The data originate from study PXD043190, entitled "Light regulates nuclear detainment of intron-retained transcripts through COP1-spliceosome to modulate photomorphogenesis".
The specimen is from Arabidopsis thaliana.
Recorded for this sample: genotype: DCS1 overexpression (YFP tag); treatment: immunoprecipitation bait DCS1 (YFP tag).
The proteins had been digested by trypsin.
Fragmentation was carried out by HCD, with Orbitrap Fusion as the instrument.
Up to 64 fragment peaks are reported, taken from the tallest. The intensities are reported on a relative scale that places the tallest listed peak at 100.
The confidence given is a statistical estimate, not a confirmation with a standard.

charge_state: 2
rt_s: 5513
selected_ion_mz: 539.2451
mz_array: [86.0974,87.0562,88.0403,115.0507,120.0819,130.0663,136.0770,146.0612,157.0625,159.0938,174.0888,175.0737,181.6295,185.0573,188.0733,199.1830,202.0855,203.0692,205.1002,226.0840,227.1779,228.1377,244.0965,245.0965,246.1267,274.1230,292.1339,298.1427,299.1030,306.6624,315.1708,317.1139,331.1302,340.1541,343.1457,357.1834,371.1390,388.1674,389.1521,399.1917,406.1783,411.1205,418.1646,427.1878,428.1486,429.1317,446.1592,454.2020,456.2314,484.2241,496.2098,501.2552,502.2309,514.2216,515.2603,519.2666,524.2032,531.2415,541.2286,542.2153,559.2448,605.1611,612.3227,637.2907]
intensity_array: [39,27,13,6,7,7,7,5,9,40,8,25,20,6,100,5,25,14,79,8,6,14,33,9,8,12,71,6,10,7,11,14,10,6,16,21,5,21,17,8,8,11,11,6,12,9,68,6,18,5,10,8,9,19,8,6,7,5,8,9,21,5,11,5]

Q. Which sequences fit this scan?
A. DSNEILNSW
Reliability: firm, 99%

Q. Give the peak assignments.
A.
| m/z | ion |
|---|---|
| 205.1002 | y1 |
| 292.1339 | y2 |
| 446.1592 | b4 |
| 159.0938 | immonium W |
| 86.0974 | immonium L/I |
| 244.0965 | internal-NE |
| 87.0562 | immonium N |
| 175.0737 | a2 |
| 202.0855 | internal-SN |
| 559.2448 | b5 |
| 388.1674 | y3-H2O |
| 357.1834 | internal-NEI |
| 389.1521 | y3-NH3 |
| 317.1139 | b3 |
| 228.1377 | internal-LN |
| 203.0692 | b2 |
| 88.0403 | a1 |
| 428.1486 | b4-H2O |
| 274.1230 | y2-H2O |
| 418.1646 | a4 |
| 315.1708 | internal-LNS |
| 299.1030 | b3-H2O |
| 331.1302 | internal-SNE |
| 429.1317 | b4-NH3 |
| 542.2153 | b5-NH3 |
| 406.1783 | y3 |
| 541.2286 | b5-H2O |
| 501.2552 | y4-H2O |
| 174.0888 | internal-SN-CO |
| 226.0840 | internal-NE-H2O |
| 185.0573 | b2-H2O |
| 227.1779 | internal-IL |
| 519.2666 | y4 |
| 199.1830 | internal-IL-CO |

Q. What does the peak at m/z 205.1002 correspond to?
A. The identity of the m/z 205.1002 peak is y1: the last residue (W), charge 1+.

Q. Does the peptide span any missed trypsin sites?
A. No.

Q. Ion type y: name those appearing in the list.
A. y1, y2, y3 and y4.